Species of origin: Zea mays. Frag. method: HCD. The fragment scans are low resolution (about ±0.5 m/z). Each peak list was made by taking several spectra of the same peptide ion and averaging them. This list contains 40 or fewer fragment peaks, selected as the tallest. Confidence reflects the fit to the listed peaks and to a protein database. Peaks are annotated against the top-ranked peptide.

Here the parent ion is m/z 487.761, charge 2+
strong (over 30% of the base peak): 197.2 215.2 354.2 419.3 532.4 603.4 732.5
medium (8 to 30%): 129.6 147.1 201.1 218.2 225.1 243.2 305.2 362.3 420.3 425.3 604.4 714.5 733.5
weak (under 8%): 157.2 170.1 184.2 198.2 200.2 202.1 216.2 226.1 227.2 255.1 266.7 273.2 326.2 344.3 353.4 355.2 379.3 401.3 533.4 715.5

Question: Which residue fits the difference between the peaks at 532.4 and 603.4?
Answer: Here the gap is 71.0, a match for alanine (A) with its residue mass of 71.0.

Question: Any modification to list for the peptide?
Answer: No modifications to list.

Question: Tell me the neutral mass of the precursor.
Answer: M = (m/z − 1.00728) × 2 = 973.507 Da.

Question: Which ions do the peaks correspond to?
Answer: y1 (147.1) | y2 (218.2) | y3 (305.2) | y4 (362.3) | y5 (419.3) | y6 (532.4) | y6 2+ (266.7) | y7 (603.4) | y8 (732.5) | b2 (243.2) | y2-H2O (200.2) | y5-H2O (401.3) | y8-H2O (714.5) | b2-H2O (225.1) | b3-H2O (354.2) | b4-H2O (425.3) | a2 (215.2) | y2-NH3 or y5-H2O 2+ (201.1) | y5 13C (420.3) | y6 13C (533.4) | y7 13C (604.4) | y8 13C (733.5)

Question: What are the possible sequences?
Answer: EIEAIGGSAK [99%]

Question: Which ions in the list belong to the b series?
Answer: b2.